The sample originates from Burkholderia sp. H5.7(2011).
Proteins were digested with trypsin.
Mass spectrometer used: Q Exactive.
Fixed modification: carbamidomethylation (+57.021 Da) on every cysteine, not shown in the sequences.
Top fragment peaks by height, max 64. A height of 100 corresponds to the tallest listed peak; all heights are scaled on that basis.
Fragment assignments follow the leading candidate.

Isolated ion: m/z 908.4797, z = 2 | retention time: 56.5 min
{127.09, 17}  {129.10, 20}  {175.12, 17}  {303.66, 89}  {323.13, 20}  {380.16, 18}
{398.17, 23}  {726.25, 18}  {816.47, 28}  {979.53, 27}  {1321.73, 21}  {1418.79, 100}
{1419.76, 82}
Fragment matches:
- 175.12: y1
- 816.47: y7
- 979.53: y8
- 1321.73: y12
- 1418.79: y13
- 398.17: b5
- 380.16: b5-H2O
- 127.09: a2
Ranked matches:
1) GPGGEPTGALYGIINMLR, 0.90
PTMs: none | Calculated mass: 1814.9349 Da | Intensity explained: 52% | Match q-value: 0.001 | Precursor neutral mass: 1814.945 Da